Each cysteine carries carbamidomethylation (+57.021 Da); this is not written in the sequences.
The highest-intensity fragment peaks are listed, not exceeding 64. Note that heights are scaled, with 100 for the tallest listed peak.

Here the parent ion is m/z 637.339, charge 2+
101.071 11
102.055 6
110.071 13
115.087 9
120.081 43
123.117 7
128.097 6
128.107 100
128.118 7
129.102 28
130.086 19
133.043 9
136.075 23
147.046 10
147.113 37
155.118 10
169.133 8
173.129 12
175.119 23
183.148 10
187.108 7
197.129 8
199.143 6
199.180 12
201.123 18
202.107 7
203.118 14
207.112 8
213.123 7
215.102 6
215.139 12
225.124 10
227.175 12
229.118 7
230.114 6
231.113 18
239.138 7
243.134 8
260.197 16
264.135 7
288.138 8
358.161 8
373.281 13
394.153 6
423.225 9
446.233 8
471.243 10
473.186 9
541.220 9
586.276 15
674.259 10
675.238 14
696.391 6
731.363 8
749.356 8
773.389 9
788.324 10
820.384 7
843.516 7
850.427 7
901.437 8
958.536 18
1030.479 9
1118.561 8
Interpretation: [Acetyl]-ICDDELILIK, 90%
PTMs: acetylation on the N-terminus
Backbone bonds with an ion: 8 of 9
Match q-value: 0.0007
Observed mass: 1272.663 Da
Residues the ladder does not order: D4-E5
Labelled peaks:
102.055,imm. E
128.107,a1
129.102,y1-H2O
130.086,y1-NH3
133.043,imm. C(cam)
147.113,y1
260.197,y2
288.138,a2
358.161,internal DEL
373.281,y3
471.243,internal DELI
473.186,internal DDEL
675.238,b5
788.324,b6
843.516,y7
958.536,y8
1118.561,y9

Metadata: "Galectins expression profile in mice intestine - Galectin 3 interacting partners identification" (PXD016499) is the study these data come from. Species of origin: Mus musculus. Sample details: strain: C57BL/6; material: jejunum enterocytes. Digestion: trypsin. Fragmentation = HCD.